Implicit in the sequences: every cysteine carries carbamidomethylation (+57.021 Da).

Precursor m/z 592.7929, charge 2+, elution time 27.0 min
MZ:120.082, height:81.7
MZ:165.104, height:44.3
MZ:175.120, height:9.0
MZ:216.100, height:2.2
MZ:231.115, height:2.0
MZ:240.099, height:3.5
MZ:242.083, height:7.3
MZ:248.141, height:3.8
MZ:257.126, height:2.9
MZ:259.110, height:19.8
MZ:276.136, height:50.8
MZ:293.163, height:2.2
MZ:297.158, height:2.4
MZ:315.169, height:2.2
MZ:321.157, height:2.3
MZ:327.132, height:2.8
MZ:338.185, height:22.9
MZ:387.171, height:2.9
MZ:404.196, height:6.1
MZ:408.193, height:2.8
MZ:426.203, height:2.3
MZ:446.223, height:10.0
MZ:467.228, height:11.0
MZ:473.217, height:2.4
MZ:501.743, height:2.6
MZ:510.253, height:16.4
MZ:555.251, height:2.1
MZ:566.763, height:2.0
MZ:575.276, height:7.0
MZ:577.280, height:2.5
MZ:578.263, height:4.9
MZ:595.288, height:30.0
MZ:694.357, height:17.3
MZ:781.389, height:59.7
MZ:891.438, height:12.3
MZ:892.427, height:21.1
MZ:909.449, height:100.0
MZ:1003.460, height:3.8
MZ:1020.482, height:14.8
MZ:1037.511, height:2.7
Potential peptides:
- FQQSVQEYR	0.99
Chemical formula: C52H77N15O17
Calculated monoisotopic mass: 1183.5622 Da
Share of listed intensity explained: 86%
Bond coverage: 8 of 8
From protein: Zinc phosphodiesterase ELAC protein 2 (ELAC2, Q9BQ52)
Species: Homo sapiens
Neutral mass: 1183.571 Da
Peak annotations:
120.082	immonium F
175.120	y1
216.100	int. QS
248.141	a2
257.126	int. QQ
259.110	b2-NH3
276.136	b2
297.158	int. QSV-H2O
315.169	int. QSV
321.157	y2-NH3
338.185	y2
387.171	b3-NH3
404.196	b3
446.223	y7-H2O²⁺
467.228	y3
473.217	b4-H2O
510.253	y8-H2O²⁺
577.280	y4-H2O
578.263	y4-NH3
595.288	y4
694.357	y5
781.389	y6
891.438	y7-H2O
892.427	y7-NH3
909.449	y7
1020.482	y8-NH3
1037.511	y8

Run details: organism=Homo sapiens. Fragmentation was done with HCD.